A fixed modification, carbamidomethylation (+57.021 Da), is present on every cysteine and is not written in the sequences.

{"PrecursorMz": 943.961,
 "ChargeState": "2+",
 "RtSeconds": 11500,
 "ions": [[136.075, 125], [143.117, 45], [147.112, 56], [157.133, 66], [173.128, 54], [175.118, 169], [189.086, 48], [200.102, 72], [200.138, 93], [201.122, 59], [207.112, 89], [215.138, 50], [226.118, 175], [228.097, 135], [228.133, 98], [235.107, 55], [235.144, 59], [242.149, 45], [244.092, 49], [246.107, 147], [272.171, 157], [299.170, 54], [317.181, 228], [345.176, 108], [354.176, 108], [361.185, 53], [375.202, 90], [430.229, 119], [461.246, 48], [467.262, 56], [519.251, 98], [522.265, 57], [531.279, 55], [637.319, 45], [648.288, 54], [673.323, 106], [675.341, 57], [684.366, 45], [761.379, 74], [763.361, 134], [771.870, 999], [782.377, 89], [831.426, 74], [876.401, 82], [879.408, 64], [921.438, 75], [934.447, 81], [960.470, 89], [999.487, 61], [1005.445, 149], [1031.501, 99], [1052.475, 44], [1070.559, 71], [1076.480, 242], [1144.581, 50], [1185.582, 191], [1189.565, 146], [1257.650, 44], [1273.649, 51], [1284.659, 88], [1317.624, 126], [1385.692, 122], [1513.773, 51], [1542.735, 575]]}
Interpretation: STGVPQQLAEDLESAGER
Conf.: 0.99
Competing matches: none
PTMs: none | Monoisotopic mass: 1885.9017 Da | Intensity explained: 56% | Backbone bonds with an ion: 13 of 17 | Measured neutral mass: 1885.907 Da
Peak identities: y1 at 175.118, b2 at 189.086, PQ internal at 226.118, b3-H2O at 228.097, QL internal at 242.149, b3 at 246.107, a4 at 317.181, b4 at 345.176, PQQ internal at 354.176, y3 at 361.185, PQQL internal at 467.262, y5 at 519.251, y6 at 648.288, y7 at 761.379, y14-NH3^2 at 763.361, y14^2 at 771.870, y8 at 876.401, y9 at 1005.445, y10 at 1076.480, y11 at 1189.565, y12 at 1317.624, y14 at 1542.735

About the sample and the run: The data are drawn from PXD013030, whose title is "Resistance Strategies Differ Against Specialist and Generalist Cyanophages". Sample details: organism: Synechococcus; treatment: cyanophage infection. Proteins were digested with trypsin. These are HCD spectra acquired on Q Exactive.